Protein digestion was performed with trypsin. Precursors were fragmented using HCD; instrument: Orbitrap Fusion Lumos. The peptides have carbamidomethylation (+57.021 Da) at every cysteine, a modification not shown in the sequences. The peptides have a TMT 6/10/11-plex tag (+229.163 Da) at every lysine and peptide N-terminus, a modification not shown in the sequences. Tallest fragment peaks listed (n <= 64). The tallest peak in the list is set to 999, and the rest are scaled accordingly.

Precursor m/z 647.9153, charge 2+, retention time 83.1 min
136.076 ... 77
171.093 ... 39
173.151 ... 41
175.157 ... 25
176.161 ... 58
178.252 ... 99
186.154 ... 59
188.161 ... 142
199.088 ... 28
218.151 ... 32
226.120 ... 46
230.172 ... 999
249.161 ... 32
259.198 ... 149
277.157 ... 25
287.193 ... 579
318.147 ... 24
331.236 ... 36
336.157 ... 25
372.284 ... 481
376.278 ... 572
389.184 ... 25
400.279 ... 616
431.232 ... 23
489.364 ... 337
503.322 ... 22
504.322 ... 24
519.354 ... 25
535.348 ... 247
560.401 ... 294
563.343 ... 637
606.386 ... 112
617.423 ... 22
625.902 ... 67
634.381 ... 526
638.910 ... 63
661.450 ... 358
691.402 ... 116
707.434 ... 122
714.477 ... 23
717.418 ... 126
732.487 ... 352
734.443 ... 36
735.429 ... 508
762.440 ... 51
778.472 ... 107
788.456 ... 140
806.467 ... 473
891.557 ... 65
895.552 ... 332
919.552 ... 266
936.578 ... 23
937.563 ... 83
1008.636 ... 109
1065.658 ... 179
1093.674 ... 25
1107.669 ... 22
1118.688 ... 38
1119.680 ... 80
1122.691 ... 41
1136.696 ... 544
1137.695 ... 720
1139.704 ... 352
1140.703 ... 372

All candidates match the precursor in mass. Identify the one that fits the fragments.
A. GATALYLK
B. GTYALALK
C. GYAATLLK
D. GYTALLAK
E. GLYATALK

Answer: E, GLYATALK.

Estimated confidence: 0.99
Identified fragments: y1 376.278, y2 489.364, y3 560.401, y4 661.450, y5 732.487, y6 895.552, y7 1008.636, b1 287.193, b2 400.279, b3 563.343, b4 634.381, b5 735.429, b6 806.467, b7 919.552, y5-H2O 714.477, b5-H2O 717.418, b6-H2O 788.456, a1 259.198, a2 372.284, a3 535.348, a4 606.386, a5 707.434, a6 778.472, a7 891.557, precursor-H2O^2 638.910, int(LY-CO) 249.161, int(LY) 277.157, int(YAT-H2O) 318.147, int(YAT) 336.157, Y immonium 136.076, tag ion 230.172